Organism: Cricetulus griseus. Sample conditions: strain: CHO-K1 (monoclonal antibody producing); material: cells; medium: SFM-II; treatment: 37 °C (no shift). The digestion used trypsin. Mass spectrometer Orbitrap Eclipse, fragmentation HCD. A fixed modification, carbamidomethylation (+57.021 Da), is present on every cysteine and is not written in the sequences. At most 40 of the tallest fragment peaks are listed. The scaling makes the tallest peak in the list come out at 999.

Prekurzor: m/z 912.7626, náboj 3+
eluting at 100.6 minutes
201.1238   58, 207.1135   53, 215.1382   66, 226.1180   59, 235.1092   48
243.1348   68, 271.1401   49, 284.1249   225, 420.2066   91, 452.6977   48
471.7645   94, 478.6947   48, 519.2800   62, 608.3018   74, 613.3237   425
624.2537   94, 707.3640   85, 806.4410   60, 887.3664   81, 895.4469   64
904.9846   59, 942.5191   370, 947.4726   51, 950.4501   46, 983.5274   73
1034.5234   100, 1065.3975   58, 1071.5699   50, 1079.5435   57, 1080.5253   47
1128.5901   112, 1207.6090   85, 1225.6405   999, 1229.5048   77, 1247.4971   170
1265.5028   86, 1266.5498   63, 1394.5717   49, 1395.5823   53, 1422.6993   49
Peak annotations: 201.1238 (internal IS) | 207.1135 (internal SF-CO) | 215.1382 (a2+) | 226.1180 (internal PQ) | 235.1092 (internal SF) | 243.1348 (b2+) | 284.1249 (internal PGE) | 420.2066 (y4+) | 471.7645 (y9++) | 519.2800 (y5+) | 608.3018 (internal PGEPQV) | 613.3237 (y12++) | 887.3664 (b8-H2O+) | 942.5191 (y9+) | 1065.3975 (b9+) | 1071.5699 (y10+) | 1128.5901 (y11+) | 1207.6090 (y12-H2O+) | 1225.6405 (y12+) | 1247.4971 (b11-H2O+) | 1265.5028 (b11+) | 1394.5717 (b12-H2O+) | 1395.5823 (b12-H2O+ iso1)
Possible sequences: {"EISEGCQTCLSFVPGEPQVVVGTDK": "fairly high, 90%"}
Elemental formula: C116H186N30O42S2
Precursor mass error: -4.5 ppm
Bond coverage: 9 of 24
Order not shown by the fragments: E1-I2, S3-C9, L10-S11, F12-V13, P17-V20, G22-K25